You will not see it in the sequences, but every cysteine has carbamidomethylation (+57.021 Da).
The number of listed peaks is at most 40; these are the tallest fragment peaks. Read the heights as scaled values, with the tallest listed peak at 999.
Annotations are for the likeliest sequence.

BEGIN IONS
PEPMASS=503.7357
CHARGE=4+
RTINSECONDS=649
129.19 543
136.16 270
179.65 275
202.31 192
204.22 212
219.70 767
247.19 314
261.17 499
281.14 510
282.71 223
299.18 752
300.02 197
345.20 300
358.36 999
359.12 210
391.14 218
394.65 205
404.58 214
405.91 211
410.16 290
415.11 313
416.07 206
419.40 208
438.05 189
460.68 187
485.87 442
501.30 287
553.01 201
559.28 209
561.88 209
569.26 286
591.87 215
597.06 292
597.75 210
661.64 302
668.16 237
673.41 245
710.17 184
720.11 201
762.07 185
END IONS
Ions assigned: 358.36 is y(4)+; 129.19 is y(1)-H2O+; 261.17 is y(3)+; 179.65 is y(4)++; 136.16 is immonium Y; 673.41 is y(7)+; 668.16 is y(13)++; 204.22 is y(2)+; 559.28 is y(6)+; 762.07 is b(14)-H2O++
Best hit: EYGSLKDSTKDDNSNPGGK
Confidence: probable, 90%
Mods: none
Chemical formula: C82H130N24O35
Calculated monoisotopic mass: 2010.9130 Da
Precursor error: +0.3 ppm
Bond coverage: 6 of 18
Protein match: Secretogranin-3 (SCG3, Q8WXD2)
Position in protein: 379-397

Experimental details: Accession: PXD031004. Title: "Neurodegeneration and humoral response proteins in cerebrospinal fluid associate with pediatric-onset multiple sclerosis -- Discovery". Derived from Homo sapiens. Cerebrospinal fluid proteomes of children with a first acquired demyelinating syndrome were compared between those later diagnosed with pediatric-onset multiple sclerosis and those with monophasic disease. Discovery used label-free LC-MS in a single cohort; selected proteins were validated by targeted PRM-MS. Sample conditions: material: cerebrospinal fluid; time: first demyelinating attack. Digestion was done with trypsin. The experiment used Orbitrap Fusion as its mass spectrometer. Fragment masses are of low resolution, good to about 0.5 m/z.